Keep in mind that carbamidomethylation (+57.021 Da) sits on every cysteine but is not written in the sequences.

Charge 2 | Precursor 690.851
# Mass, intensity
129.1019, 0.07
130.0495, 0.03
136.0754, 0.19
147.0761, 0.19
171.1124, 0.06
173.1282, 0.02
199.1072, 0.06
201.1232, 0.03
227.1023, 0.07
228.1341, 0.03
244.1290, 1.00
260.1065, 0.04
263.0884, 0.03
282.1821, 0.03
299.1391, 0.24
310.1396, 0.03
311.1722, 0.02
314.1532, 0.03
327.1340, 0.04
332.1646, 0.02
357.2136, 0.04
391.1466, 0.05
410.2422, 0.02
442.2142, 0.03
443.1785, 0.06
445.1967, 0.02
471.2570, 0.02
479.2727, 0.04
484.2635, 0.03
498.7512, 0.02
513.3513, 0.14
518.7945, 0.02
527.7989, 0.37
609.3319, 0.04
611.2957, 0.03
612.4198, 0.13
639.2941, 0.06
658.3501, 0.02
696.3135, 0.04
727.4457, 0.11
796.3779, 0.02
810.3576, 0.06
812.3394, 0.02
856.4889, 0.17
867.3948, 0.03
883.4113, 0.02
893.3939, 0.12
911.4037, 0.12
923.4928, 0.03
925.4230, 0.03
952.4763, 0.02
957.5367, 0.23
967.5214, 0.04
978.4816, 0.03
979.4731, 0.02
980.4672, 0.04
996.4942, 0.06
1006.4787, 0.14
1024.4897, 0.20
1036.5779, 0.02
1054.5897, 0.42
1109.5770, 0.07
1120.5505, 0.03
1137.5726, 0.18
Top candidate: IVECHGNTLLPQ
Conf.: 0.98
Alternatives: -
Modified residues: only the fixed ones | Monoisotopic mass: 1379.6867 Da | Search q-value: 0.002 | Measured neutral mass: 1379.687 Da | Peptide ends: one end was not made by the enzyme
Ion assignments: y1 = 147.08; y2 = 244.13; y3 = 357.21; b5 = 639.29; b6 = 696.31; b7 = 810.36; b8 = 911.40; b9 = 1024.49; b10 = 1137.57; y1-NH3 = 130.05; y2-NH3 = 227.10; b8-H2O = 893.39; b9-H2O = 1006.48; b10-NH3 = 1120.55; a5 = 611.30; a8 = 883.41; a9 = 996.49; a10 = 1109.58

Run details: The sample comes from Homo sapiens. The protease here was chymotrypsin. Peptides were fragmented with HCD and the spectra were recorded on Orbitrap Eclipse.